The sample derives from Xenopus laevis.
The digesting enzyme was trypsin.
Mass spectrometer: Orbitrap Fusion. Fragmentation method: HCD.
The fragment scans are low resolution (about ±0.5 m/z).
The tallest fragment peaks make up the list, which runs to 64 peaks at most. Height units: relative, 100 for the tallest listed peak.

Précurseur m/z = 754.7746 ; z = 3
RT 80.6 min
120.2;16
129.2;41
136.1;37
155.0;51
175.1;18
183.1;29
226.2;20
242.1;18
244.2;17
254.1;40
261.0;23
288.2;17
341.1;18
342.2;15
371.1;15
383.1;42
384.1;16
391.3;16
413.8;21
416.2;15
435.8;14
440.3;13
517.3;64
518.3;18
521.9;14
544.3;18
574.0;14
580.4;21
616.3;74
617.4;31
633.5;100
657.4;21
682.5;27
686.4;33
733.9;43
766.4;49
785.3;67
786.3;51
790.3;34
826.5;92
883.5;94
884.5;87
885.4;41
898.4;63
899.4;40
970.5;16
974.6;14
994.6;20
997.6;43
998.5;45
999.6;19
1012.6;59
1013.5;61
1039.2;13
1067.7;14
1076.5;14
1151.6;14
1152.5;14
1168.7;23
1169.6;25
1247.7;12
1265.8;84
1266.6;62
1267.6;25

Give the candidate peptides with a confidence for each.
LKESDIVIVPGVEGPIVTQIR
Probability correct: 99%

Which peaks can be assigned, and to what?
y1 (175.1), y2 (288.2), y3 (416.2), y4 (517.3), y5 (616.3), y7 (826.5), y7++ (413.8), y8 (883.5), y9 (1012.6), y11 (1168.7), y12 (1265.8), y12++ (633.5), b2 (242.1), b3 (371.1), b6 (686.4), b7 (785.3), b8 (898.4), b9 (997.6), b11 (1151.6), y9-H2O (994.6), y12-H2O (1247.7), b4-H2O (440.3), y4 13C (518.3), y5 13C (617.4), b8 13C (899.4), y12 13C (1266.6)

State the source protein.
Eukaryotic translation initiation factor 5B (LOC108709719, A0A8J1MFI4), residues 877 to 897 (other genes whose proteins hold it: 2).

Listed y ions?
y1, y2, y3, y4, y5, y7, y8, y9, y11 and y12.

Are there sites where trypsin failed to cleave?
Yes: after K2 (1 in all).

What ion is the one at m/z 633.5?
Identity of m/z 633.5: y12++ - the last 12 residues (PGVEGPIVTQIR), charge 2+.